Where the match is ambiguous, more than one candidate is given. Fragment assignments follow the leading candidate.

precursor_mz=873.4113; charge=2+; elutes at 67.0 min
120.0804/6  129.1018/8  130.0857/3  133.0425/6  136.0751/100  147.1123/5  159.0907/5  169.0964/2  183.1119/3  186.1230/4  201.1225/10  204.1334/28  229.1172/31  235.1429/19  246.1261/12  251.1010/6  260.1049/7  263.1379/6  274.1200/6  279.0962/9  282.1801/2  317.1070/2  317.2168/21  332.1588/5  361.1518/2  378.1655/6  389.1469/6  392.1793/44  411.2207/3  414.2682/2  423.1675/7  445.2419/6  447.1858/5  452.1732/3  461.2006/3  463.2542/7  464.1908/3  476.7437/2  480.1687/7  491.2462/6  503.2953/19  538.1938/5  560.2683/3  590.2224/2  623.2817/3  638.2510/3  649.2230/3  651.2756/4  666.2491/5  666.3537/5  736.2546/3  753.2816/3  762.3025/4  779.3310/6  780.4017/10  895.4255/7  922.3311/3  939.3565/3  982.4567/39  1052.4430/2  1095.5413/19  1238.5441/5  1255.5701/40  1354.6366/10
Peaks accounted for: 129.1018 y1-18; 130.0857 y1-17; 133.0425 Imm-C(cam); 136.0751 Imm-Y; 147.1123 y1; 159.0907 Imm-W; 186.1230 y2-18; 201.1225 a2; 204.1334 y2; 229.1172 b2; 235.1429 internal YV-28; 246.1261 internal C(+57.02)I-28; 251.1010 internal DY-28; 260.1049 internal VC(+57.02); 263.1379 internal YV; 274.1200 internal C(+57.02)I; 279.0962 internal DY; 317.1070 internal SDN; 317.2168 y3; 361.1518 internal C(+57.02)IS; 378.1655 internal DYV; 392.1793 b3; 423.1675 internal YVC(+57.02); 463.2542 a4; 464.1908 internal NYW; 480.1687 internal SDNY; 491.2462 b4; 503.2953 y4; 538.1938 internal DYVC(+57.02); 623.2817 a5; 651.2756 b5; 666.3537 y5; 780.4017 y6; 895.4255 y7; 982.4567 y8; 1095.5413 y9; 1238.5441 y10-17; 1255.5701 y10; 1354.6366 y11
Potential peptides:
- IDYVC(+57.02)ISDNYWLGK (confidence 0.99)
Modifications: carbamidomethylation on C5
Molecular formula: C80H116N18O24S
Monoisotopic mass: 1744.8131 Da
Mass error: -2.9 ppm
Matched intensity: 85%
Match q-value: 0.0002
Observed mass: 1744.808 Da
Specificity: one end was not made by the enzyme

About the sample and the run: Organism: Actinia fragacea. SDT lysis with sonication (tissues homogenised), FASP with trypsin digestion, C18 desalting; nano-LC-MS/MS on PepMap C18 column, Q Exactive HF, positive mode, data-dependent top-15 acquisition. Experimental condition: extract: SDT buffer protein extract, trypsin digest. The digesting enzyme was trypsin. Instrument = Q Exactive HF.